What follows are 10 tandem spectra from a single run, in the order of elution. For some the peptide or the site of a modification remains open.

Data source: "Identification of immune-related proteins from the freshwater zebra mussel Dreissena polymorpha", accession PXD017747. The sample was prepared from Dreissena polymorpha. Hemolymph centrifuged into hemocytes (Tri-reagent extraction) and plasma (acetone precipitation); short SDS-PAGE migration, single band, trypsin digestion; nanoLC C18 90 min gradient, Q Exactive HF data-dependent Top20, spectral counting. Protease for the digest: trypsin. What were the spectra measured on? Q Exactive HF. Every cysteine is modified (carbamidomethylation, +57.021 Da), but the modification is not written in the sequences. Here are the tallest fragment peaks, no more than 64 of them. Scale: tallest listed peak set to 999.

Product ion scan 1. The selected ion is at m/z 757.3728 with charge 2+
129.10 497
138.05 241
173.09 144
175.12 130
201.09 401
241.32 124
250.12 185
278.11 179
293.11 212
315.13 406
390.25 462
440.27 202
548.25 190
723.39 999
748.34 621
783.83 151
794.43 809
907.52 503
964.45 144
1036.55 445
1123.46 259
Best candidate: AENYEIAPADRHK, probability 99%
PTMs: none
Labelled peaks:
440.27	y3
723.39	y6
794.43	y7
907.52	y8
1036.55	y9
201.09	b2
315.13	b3
129.10	y1-H2O
173.09	a2
250.12	NY-CO internal
278.11	NY internal
293.11	YE internal

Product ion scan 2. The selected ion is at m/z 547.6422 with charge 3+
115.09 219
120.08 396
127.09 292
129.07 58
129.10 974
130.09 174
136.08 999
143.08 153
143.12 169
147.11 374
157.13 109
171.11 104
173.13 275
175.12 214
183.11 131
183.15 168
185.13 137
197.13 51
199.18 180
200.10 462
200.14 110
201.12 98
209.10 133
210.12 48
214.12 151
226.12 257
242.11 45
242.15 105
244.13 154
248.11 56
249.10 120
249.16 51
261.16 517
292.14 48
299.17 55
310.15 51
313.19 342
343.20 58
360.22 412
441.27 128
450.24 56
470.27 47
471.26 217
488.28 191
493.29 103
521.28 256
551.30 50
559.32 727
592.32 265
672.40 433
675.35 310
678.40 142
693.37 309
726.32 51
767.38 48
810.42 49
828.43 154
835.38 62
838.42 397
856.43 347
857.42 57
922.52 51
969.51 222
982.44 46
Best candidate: AAIQHATYIIAQVNK, probability 99%
PTMs: none
Labelled peaks:
147.11	y1
261.16	y2
360.22	y3
488.28	y4
559.32	y5
672.40	y6
143.08	b2
521.28	b5
592.32	b6
693.37	b7
856.43	b8
969.51	b9
129.10	y1-H2O
130.09	y1-NH3
244.13	y2-NH3
343.20	y3-NH3
471.26	y4-NH3
675.35	b7-H2O
838.42	b8-H2O
115.09	a2
493.29	a5
828.43	a8
157.13	AI-CO internal
185.13	AI internal
200.10	AQ internal
209.10	HA internal
214.12	VN internal
242.15	IQ internal
299.17	AQV internal
313.19	AIQ internal
136.08	imm Y

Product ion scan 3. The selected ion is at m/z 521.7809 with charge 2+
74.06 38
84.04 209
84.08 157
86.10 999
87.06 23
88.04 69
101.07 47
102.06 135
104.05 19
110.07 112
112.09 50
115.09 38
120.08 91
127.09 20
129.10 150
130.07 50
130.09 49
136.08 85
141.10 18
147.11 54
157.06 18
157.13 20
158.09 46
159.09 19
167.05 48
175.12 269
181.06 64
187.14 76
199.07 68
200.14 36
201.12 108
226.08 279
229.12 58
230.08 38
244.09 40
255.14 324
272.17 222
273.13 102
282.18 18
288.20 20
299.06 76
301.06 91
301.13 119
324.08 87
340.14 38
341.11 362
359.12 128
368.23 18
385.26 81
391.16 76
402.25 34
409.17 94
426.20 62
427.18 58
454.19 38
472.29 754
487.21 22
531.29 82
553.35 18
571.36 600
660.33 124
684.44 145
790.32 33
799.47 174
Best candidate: ENDLVSLPR, probability 99%
PTMs: none
Labelled peaks:
175.12	y1
272.17	y2
385.26	y3
472.29	y4
571.36	y5
684.44	y6
799.47	y7
244.09	b2
359.12	b3
158.09	y1-NH3
255.14	y2-NH3
368.23	y3-NH3
553.35	y5-H2O
226.08	b2-H2O
341.11	b3-H2O
454.19	b4-H2O
102.06	a1
201.12	SL internal
229.12	DL internal
230.08	ND internal
84.04	imm E-H2O
86.10	imm L/I
87.06	imm N
88.04	imm D
112.09	imm R-NH3
Looks chimeric with: HYWTSDIEENIR (3+, m/z 521.58): y2 288.20, b2 301.13, y3 402.25, b3 487.21, y4 531.29, y5 660.33, b6 790.32

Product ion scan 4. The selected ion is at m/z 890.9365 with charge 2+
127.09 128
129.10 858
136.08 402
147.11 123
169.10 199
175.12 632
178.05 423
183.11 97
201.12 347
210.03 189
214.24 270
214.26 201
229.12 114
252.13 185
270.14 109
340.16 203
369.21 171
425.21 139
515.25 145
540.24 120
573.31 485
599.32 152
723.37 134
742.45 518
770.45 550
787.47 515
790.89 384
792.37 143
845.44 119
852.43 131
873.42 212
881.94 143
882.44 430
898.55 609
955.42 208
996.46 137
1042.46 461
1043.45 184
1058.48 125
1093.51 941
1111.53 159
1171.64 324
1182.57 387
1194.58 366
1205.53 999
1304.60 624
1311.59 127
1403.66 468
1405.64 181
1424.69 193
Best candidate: AERLEAVCEFVASGSR, probability 99%
PTMs: only the fixed ones
Labelled peaks:
175.12	y1
723.37	y7
852.43	y8
1111.53	y10
1182.57	y11
1311.59	y12
1424.69	y13
790.89	y14++
599.32	b5
1058.48	b9
1093.51	y10-H2O
340.16	b3-NH3
881.94	prec-H2O++
882.44	prec-NH3++

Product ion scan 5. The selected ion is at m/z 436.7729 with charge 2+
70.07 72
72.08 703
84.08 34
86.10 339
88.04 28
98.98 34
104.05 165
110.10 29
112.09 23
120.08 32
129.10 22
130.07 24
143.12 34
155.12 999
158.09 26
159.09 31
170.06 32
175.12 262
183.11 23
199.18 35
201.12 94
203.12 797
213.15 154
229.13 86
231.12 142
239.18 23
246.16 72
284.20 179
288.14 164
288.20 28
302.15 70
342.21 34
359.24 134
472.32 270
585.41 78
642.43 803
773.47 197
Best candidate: VMGLLIAR, probability 99%
PTMs: none
Labelled peaks:
175.12	y1
246.16	y2
359.24	y3
472.32	y4
585.41	y5
642.43	y6
773.47	y7
231.12	b2
288.14	b3
158.09	y1-NH3
229.13	y2-NH3
342.21	y3-NH3
203.12	a2
284.20	GLL internal
302.15	MGL internal
72.08	imm V
86.10	imm L/I
104.05	imm M
112.09	imm R-NH3

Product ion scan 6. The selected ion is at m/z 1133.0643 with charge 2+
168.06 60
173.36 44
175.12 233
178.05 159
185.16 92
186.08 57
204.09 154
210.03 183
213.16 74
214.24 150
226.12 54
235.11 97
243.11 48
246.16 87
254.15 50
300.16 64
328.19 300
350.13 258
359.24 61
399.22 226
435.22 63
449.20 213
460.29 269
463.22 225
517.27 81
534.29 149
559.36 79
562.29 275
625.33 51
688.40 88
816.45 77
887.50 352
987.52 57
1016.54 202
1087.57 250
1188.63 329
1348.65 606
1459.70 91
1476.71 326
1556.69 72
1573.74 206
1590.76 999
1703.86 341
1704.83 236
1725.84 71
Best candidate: VLDAYINQCTAEAQEVTLAR, probability 99%
PTMs: only the fixed ones
Labelled peaks:
175.12	y1
246.16	y2
359.24	y3
460.29	y4
559.36	y5
688.40	y6
816.45	y7
887.50	y8
1016.54	y9
1087.57	y10
1188.63	y11
1348.65	y12
1476.71	y13
1590.76	y14
1703.86	y15
213.16	b2
328.19	b3
399.22	b4
562.29	b5
1459.70	y13-NH3
1573.74	y14-NH3
185.16	a2
534.29	a5
235.11	AY internal
243.11	NQ internal
300.16	LDA internal
350.13	DAY internal
463.22	LDAY internal

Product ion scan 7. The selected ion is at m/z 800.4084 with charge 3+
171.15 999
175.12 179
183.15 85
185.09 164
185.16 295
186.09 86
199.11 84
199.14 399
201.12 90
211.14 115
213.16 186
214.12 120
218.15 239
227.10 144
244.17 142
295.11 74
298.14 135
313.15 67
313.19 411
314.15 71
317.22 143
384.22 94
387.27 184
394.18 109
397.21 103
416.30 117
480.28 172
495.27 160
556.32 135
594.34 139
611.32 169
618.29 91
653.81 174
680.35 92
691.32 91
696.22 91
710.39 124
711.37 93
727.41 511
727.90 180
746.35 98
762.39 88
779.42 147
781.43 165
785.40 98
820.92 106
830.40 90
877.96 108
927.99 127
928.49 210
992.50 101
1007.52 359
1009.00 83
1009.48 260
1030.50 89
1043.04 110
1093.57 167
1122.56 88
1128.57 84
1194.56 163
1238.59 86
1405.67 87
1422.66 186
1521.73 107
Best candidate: VVNAPIFHVNADDPEAVMYVAK, probability 99%
PTMs: none
Labelled peaks:
218.15	y2
317.22	y3
480.28	y4
611.32	y5
710.39	y6
781.43	y7
1007.52	y9
1122.56	y10
1422.66	y13
1521.73	y14
199.14	b2
313.19	b3
201.12	y2-NH3
171.15	a2
298.14	PEA internal
394.18	VMY internal
397.21	PEAV internal
495.27	PIFH internal
594.34	PIFHV internal
691.32	PEAVMY internal

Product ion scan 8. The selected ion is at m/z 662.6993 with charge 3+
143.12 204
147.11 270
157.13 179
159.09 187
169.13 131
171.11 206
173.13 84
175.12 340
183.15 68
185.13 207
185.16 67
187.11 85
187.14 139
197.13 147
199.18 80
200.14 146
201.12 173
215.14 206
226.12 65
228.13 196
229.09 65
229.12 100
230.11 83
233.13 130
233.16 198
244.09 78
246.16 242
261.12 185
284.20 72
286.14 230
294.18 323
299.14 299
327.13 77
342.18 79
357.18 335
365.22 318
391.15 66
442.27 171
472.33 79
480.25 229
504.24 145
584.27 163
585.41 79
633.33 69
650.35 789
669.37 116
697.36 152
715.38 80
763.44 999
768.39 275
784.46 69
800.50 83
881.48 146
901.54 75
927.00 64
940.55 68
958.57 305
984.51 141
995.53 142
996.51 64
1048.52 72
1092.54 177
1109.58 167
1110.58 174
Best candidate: TQSLEIDQLGTSQLLLAR, probability 90%
PTMs: none
Labelled peaks:
175.12	y1
246.16	y2
472.33	y4
585.41	y5
800.50	y7
901.54	y8
958.57	y9
230.11	b2
442.27	y8-H2O++
940.55	y9-H2O
299.14	b3-H2O
Looks chimeric with: YYKEIALNNILGIDAFK (3+, m/z 662.36): y1 147.11, y2 294.18, b2 327.13, y3 365.22, y4 480.25, b4 584.27, y6 650.35, b5 697.36, y7 763.44, b6 768.39, b7 881.48

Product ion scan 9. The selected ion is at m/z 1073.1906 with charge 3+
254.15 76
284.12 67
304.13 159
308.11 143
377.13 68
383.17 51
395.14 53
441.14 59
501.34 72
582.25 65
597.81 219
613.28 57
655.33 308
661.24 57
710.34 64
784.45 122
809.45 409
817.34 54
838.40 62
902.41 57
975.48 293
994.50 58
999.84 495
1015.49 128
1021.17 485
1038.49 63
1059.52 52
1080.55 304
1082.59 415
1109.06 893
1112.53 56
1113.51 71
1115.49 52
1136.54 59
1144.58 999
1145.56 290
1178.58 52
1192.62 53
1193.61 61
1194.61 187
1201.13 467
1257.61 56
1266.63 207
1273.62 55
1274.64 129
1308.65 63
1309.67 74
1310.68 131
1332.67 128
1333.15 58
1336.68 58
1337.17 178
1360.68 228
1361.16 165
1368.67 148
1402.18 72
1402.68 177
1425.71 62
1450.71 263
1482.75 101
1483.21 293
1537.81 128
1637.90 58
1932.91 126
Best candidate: VGPPMGMM(ox)IAGPIPVELSDDRNDSYLSAIR, probability 45% or VGPPMGM(ox)MIAGPIPVELSDDRNDSYLSAIR, probability 25% or VGPPM(ox)GMMIAGPIPVELSDDRNDSYLSAIR, probability 15%
These differ only in where the modification sits.
Labelled peaks (best match):
809.45	y7
1194.61	y10
597.81	y10++
655.33	y11++
975.48	y17++
1080.55	y19++
1109.06	y20++
1144.58	y21++
1201.13	y22++
1274.64	y23++
1368.67	y25++
1021.17	y28+++
254.15	b3
817.34	b8
1932.91	y17-NH3
1192.62	y22-NH3++
1336.68	y25-CH4SO++
383.17	GPPM internal
1337.17	y25-CH4SO++ isotope

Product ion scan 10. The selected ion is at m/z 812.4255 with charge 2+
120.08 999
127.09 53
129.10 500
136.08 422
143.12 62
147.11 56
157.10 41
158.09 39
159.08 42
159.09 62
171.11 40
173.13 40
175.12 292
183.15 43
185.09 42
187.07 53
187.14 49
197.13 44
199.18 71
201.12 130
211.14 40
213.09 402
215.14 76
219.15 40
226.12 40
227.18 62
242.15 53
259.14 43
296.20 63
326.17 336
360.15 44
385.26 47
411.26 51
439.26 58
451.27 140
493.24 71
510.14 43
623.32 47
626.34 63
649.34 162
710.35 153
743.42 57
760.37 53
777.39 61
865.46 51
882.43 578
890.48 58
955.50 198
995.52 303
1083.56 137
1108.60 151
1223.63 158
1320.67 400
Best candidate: GVFPDLLATSGDYLR, probability 99%
PTMs: none
Labelled peaks:
175.12	y1
451.27	y3
623.32	y5
710.35	y6
882.43	y8
995.52	y9
1108.60	y10
1223.63	y11
1320.67	y12
157.10	b2
158.09	y1-NH3
129.10	a2
185.09	PD-CO internal
213.09	PD internal
326.17	PDL internal
439.26	PDLL internal
120.08	imm F
136.08	imm Y
Looks chimeric with: LISLIQPDIGGMLPR (2+, m/z 811.97): b2 227.18, y3 385.26, y7 743.42, y9 955.50, y10 1083.56